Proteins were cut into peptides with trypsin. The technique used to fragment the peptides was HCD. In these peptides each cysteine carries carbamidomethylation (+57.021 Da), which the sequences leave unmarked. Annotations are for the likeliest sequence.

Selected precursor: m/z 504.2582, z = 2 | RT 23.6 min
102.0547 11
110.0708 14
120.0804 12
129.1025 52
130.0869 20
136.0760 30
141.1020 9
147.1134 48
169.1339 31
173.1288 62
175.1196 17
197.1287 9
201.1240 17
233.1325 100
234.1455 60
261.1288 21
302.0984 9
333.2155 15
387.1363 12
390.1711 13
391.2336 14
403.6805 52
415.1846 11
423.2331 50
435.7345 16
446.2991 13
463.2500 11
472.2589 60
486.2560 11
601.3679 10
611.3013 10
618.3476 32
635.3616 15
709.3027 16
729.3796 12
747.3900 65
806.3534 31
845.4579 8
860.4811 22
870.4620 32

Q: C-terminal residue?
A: It is lysine (K).

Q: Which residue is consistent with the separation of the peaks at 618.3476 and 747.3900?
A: The gap is 129.0424, which matches glutamate (E), residue mass 129.0426.

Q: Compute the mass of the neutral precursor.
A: It comes to 1006.502 Da, via (m/z − 1.00728) × 2.

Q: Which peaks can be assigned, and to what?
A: y1 (147.11) | y2 (234.15) | y3 (333.22) | y4 (446.30) | y6 (618.35) | y7 (747.39) | y8 (860.48) | b2 (261.13) | b3 (390.17) | y1-H2O (129.10) | y1-NH3 (130.09) | y7-H2O (729.38) | b2-CH4SO (197.13) | a2 (233.13) | prec-CH4SO²⁺ (472.26) | EGD internal (302.10) | LEGD internal (415.18) | Imm-E (102.05)

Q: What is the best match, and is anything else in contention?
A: {"M[Oxidation]LEGDLVSK": "99%"}

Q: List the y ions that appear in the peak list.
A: y1, y2, y3, y4, y6, y7 and y8.

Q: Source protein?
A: Tudor domain-containing protein 7 (TDRD7, Q8NHU6), residues 1 to 9.